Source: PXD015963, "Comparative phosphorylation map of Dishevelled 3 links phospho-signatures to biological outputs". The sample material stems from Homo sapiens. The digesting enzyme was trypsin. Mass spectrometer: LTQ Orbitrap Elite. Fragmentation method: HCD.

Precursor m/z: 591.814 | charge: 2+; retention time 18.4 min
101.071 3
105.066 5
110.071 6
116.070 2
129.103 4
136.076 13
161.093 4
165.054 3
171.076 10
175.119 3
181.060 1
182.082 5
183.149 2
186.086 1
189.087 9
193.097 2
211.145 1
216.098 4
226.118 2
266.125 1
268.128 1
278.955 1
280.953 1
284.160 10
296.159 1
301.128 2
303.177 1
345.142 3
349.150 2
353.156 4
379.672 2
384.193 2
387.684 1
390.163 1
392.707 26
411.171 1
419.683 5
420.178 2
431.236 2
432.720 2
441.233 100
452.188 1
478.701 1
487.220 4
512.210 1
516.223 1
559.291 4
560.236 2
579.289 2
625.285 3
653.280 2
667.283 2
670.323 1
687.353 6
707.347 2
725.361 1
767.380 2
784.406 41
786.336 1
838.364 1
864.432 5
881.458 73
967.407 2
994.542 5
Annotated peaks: 175.119 -> y1, 303.177 -> y2, 431.236 -> y3, 559.291 -> y4, 687.353 -> y5, 784.406 -> y6, 392.707 -> y6^2, 881.458 -> y7, 441.233 -> y7^2, 994.542 -> y8, 189.087 -> b2, 670.323 -> y5-NH3, 767.380 -> y6-NH3, 384.193 -> y6-NH3^2, 864.432 -> y7-NH3, 432.720 -> y7-NH3^2, 171.076 -> b2-H2O, 284.160 -> b3-H2O, 161.093 -> a2, 183.149 -> int(LP-CO), 211.145 -> int(LP), 226.118 -> int(PQ), 579.289 -> int(PPQQQ), 707.347 -> int(PPQQQQ), 101.071 -> immonium Q
Possible peptides: {"STLPPQQQQR": "99%"}
Formula: C49H83N17O17
Calculated monoisotopic mass: 1181.6153 Da
Matched intensity: 76%
Bond coverage: 8 of 9
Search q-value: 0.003
Source protein: ATP-dependent RNA helicase DHX15 (DHX15, O43143)
Protein positions: 390-399
Protein's organism: Homo sapiens
Observed mass: 1181.613 Da